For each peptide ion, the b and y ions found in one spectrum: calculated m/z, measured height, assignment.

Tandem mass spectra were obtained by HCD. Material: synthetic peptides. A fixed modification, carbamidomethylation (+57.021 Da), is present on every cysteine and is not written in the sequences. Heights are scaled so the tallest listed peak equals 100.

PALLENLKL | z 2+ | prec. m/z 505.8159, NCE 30
132.102(12) y1, 169.097(100) b2, 260.197(35) y2, 282.181(57) b3, 373.281(5) y3, 395.265(13) b4, 487.324(15) y4, 524.308(11) b5,
616.366(33) y5, 638.351(31) b6, 729.451(48) y6, 751.435(31) b7, 842.535(78) y7, 913.572(56) y8

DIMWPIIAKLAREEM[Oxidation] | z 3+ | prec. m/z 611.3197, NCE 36
166.053(5) y1, 229.118(58) b2, 360.159(11) b3, 446.731(2) y7^2, 482.250(3) y8^2, 538.792(12) y9^2, 546.238(2) b4, 580.240(4) y4,
595.334(6) y10^2, 643.860(100) y11^2, 651.277(10) y5, 704.910(5) b12^2, 736.900(31) y12^2, 764.361(12) y6, 802.420(20) y13^2, 892.456(8) y7,
963.493(13) y8, 1076.577(8) y9, 1189.661(2) y10, 1286.714(3) y11

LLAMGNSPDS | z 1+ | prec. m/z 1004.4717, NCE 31
227.175(30) b2, 298.213(49) b3, 318.130(100) y3, 405.162(31) y4, 429.253(9) b4, 687.349(21) b7, 707.266(13) y7, 778.304(7) y8

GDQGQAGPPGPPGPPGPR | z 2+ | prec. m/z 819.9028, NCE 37
173.056(21) b2, 175.119(3) y1, 272.172(4) y2, 301.114(36) b3, 358.136(20) b4, 426.246(6) y4, 464.754(9) y10^2, 513.280(50) y11^2,
523.299(17) y5, 580.320(11) y6, 677.373(21) y7, 774.426(42) y8, 831.447(29) y9, 928.500(67) y10, 1025.553(90) y11, 1082.574(100) y12,
1153.611(70) y13, 1281.670(8) y14, 1338.691(26) y15

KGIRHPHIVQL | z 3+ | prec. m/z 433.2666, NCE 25
132.102(24) y1, 260.160(8) y2, 296.688(2) b5^2, 359.229(1) y3, 413.743(23) b7^2, 422.245(17) y7^2, 470.285(45) b8^2, 519.820(100) b9^2,
583.849(80) b10^2, 585.349(4) y10^2, 592.368(2) b5